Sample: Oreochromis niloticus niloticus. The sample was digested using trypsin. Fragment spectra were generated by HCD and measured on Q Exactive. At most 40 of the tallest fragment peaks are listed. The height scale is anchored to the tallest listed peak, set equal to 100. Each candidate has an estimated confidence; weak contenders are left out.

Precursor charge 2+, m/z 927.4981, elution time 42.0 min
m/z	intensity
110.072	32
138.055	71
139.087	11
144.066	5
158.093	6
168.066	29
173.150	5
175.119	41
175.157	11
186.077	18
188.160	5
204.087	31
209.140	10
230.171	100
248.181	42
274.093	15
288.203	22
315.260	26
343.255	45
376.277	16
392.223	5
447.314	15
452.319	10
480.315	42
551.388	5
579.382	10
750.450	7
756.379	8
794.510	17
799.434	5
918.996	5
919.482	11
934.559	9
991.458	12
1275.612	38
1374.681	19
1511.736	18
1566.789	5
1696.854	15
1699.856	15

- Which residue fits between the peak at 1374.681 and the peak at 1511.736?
  Spacing 137.055 -> histidine (H), residue mass 137.059.

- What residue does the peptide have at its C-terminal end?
  Arginine, i.e. R.

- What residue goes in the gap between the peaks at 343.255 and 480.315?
  The step is 137.060; histidine (H) has residue mass 137.059 and matches it.

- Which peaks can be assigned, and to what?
  175.119 y(1) +R, 288.203 y(2) +L, 991.458 y(8), 1275.612 y(11) +GNI, 1374.681 y(12) +V, 1511.736 y(13) +H, 756.379 y(13)++, 343.255 b(1) +(tmt)-L, 480.315 b(2) +H, 579.382 b(3) +V, 750.450 b(5) +GN, 934.559 b(7) +IA, 1566.789 b(12), 158.093 y(1)-NH3, 315.260 a(1), 452.319 a(2), 551.388 a(3), 110.072 immonium H, 230.171 whole tag

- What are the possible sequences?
  (tmt)-LHVGNIAC(cam)TNQELR - 99%

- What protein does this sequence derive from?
  RNA binding motif protein 4.1 (rbm4.1, I3KFA0), residues 80 to 93.